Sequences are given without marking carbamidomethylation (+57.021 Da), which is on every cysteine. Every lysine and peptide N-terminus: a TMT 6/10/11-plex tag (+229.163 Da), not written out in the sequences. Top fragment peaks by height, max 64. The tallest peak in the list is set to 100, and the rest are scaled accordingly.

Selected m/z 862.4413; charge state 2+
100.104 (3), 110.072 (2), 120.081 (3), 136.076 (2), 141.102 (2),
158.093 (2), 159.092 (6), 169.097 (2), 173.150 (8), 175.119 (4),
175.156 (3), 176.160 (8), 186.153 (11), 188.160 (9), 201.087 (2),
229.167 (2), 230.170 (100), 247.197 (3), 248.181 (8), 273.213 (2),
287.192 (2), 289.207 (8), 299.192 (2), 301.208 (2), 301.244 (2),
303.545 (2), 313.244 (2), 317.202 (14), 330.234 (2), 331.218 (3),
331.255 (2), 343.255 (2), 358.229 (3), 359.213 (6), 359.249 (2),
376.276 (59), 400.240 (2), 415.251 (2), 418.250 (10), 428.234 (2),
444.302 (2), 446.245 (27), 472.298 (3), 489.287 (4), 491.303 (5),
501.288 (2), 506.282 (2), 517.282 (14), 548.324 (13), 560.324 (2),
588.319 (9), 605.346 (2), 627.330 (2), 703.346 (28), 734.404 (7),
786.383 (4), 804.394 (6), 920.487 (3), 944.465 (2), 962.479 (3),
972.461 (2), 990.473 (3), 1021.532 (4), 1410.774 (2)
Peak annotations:
376.276  y1 +K
491.303  y2 +D
548.324  y3 +G
734.404  y4 +W
920.487  y5 +W
1021.532  y6 +T
317.202  b1 +S
446.245  b2 +E
517.282  b3 +A
588.319  b4 +A
703.346  b5 +D
804.394  b6 +T
990.473  b7 +W
359.249  y1-NH3
428.234  b2-H2O
786.383  b6-H2O
972.461  b7-H2O
289.207  a1
418.250  a2
489.287  a3
560.324  a4
962.479  a7
201.087  int(EA)
159.092  imm W
230.170  intact tag
Candidates, best first:
- SEAADTWWGDK 0.99
PTMs: only the fixed ones; Chemical formula: C72[13C]8H116N16[15N]2O24; Precursor mass error: +3.6 ppm; Share of listed intensity explained: 73%; Backbone bonds with an ion: 10 of 10; Source protein: Uncharacterized protein (EMIHUDRAFT_465301, R1BKA6); Precursor neutral mass: 1722.868 Da

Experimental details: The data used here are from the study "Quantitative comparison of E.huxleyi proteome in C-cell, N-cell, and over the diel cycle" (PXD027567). The sample was taken from Emiliania huxleyi. Proteolysis was carried out with trypsin. Mass spectrometer Q Exactive HF, fragmentation HCD.